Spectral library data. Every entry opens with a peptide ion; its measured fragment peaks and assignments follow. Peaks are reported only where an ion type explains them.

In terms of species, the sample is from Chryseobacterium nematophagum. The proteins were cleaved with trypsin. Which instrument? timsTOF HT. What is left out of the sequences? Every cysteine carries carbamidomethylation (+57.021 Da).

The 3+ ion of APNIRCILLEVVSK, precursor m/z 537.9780
(315.202 1.0) y3-H2O;
(404.710 1.9) b7-NH3^2+;
(432.283 3.4) y4;
(455.287 1.0) int LLEV;
(514.299 7.3) y13^3+;
(544.263 1.3) int NIRC;
(561.322 12.3) y5;
(608.862 4.0) y10^2+;
(640.370 2.1) b11^2+;
(665.393 4.7) y11^2+;
(674.410 27.8) y6;
(689.900 1.5) b12^2+;
(712.349 1.8) b6;
(754.405 5.5) int PNIRCI;
(762.432 2.2) y13-NH3^2+;
(787.494 14.3) y7;
(797.446 8.7) a7;
(825.436 3.3) b7;
(910.535 4.1) a8;
(938.529 5.4) b8;
(1051.609 1.8) b9;
(1279.725 4.4) b11;
(1329.806 10.1) y11;
(1425.818 1.9) y12-H2O;
(1443.835 41.5) y12;
(1522.888 6.1) y13-H2O;
(1540.890 100.0) y13
Estimated confidence: high, 99%

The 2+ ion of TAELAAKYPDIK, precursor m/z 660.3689
(260.195 9.9) y2;
(302.133 16.8) b3;
(314.169 3.5) int AEL;
(375.219 4.0) y3;
(387.223 2.9) a4;
(397.208 3.1) b4-H2O;
(415.214 3.5) b4;
(468.247 6.5) b5-H2O;
(472.278 26.3) y4;
(486.256 5.1) b5;
(504.242 2.6) int KYPD;
(539.287 2.5) b6-H2O;
(557.297 5.8) b6;
(609.848 4.3) y11^2+;
(617.327 5.3) y5-H2O;
(635.339 23.7) y5;
(685.387 2.2) b7;
(763.435 13.4) y6;
(820.461 4.1) a8;
(830.434 4.2) b8-H2O;
(834.471 37.3) y7;
(848.453 23.1) b8;
(905.509 47.1) y8;
(1018.595 26.0) y9;
(1060.529 16.7) b10;
(1129.629 8.2) y10-H2O;
(1147.637 32.1) y10;
(1218.677 8.3) y11;
(1319.724 100.0) p
Estimated confidence: high, 99%

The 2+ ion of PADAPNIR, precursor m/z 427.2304
(212.104 1.4) int PN;
(284.126 3.1) b3;
(288.204 1.1) y2;
(355.160 1.0) b4;
(385.219 1.1) y3-NH3;
(398.169 2.2) int DAPN;
(402.250 1.3) y3;
(482.271 7.8) y4-NH3;
(499.298 24.0) y4;
(553.307 7.8) y5-NH3;
(566.260 1.3) b6;
(570.336 85.9) y5;
(668.333 3.2) y6-NH3;
(685.363 77.5) y6;
(738.396 3.8) y7-H2O;
(739.380 3.0) y7-NH3;
(756.399 100.0) y7;
(853.458 4.0) p
Estimated confidence: high, 99%

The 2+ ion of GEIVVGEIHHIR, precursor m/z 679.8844
(272.160 2.7) a3;
(286.141 2.0) int VGE;
(288.204 4.5) y2;
(300.156 16.6) b3;
(371.227 5.7) a4;
(399.224 11.1) b4;
(425.264 9.8) y3;
(470.296 3.3) a5;
(498.293 6.5) b5;
(545.290 1.9) y4-NH3;
(562.322 17.3) y4;
(586.853 5.9) y10^2+;
(651.371 2.4) y11^2+;
(658.378 1.4) y5-NH3;
(666.348 1.9) b7-H2O;
(675.406 17.5) y5;
(684.354 5.6) b7;
(804.447 10.9) y6;
(844.442 3.1) y7-NH3;
(861.470 100.0) y7;
(906.509 1.8) a9;
(934.506 4.1) b9;
(942.520 4.8) y8-H2O;
(943.507 2.6) y8-NH3;
(960.539 87.8) y8;
(1042.578 2.0) y9-NH3;
(1059.606 37.1) y9;
(1071.567 6.0) b10;
(1358.757 93.3) p
Estimated confidence: high, 99%